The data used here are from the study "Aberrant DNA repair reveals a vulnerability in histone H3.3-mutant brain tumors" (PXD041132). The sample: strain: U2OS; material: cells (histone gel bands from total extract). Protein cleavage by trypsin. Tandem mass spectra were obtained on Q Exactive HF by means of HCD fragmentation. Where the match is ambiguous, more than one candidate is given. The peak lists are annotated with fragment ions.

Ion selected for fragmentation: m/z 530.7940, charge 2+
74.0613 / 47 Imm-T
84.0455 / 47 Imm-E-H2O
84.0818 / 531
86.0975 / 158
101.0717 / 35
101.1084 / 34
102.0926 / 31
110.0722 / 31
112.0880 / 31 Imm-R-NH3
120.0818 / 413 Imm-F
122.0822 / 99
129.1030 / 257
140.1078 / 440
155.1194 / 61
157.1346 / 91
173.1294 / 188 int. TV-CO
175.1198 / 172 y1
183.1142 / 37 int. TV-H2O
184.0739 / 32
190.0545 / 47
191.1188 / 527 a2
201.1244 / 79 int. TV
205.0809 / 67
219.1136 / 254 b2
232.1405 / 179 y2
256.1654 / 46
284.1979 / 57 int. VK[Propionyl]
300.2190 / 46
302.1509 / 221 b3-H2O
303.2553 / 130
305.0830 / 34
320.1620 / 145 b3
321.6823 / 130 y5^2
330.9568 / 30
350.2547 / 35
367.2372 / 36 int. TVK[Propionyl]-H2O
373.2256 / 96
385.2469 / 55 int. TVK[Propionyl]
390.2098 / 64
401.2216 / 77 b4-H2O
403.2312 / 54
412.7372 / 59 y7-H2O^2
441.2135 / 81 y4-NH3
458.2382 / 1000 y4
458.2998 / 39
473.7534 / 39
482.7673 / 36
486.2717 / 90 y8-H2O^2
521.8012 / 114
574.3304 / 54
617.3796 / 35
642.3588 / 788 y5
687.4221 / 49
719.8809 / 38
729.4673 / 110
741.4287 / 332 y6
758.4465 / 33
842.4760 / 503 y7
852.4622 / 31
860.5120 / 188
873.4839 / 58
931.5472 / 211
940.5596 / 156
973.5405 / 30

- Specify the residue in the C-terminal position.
  Arginine, i.e. R.

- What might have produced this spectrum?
  AFTVK[Propionyl]PEGR
Chance of being right: 0.90